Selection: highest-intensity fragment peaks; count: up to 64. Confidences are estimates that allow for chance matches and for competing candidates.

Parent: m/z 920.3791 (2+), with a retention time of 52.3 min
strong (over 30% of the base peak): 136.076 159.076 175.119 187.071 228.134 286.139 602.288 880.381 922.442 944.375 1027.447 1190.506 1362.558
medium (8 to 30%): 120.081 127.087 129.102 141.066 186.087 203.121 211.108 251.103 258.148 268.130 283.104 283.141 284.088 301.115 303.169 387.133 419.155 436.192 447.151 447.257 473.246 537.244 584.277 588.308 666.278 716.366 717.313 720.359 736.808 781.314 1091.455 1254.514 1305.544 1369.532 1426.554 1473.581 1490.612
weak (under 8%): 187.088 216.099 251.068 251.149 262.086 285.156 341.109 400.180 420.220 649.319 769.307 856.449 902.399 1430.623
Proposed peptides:
1. GEVQGDYFYDETNM(+15.99)R (very strong)
Mods: oxidation on M14; Theoretical neutral mass: 1838.7417 Da; Mass error: +1.0 ppm; Bonds covered: 11 of 14; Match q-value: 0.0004; Source protein: Uncharacterized protein (PTSG_11353, F2UT58); Protein's organism: Salpingoeca rosetta; Residues whose order the peaks leave open: G1-E2, D10-E11, N13-M14
Identified fragments:
ion	m/z
y1	175.119
y3	436.192
y4	537.244
y6	781.314
y7	944.375
y8	1091.455
y9	1254.514
y10	1369.532
y11	1426.554
b2	187.071
b3	286.139
y4-CH4SO	473.246
y5-CH4SO	602.288
y6-CH4SO	717.313
y7-CH4SO	880.381
y8-CH4SO	1027.447
y9-CH4SO	1190.506
y10-CH4SO	1305.544
y11-CH4SO	1362.558
y12-CH4SO	1490.612
b3-H2O	268.130
a2	159.076
a3	258.148
internal VQG	285.156
internal QGD	301.115
internal VQGD	400.180
F immonium	120.081
Y immonium	136.076

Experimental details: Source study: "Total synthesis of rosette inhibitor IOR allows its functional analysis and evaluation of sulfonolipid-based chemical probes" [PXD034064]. The enzyme used for digestion was trypsin.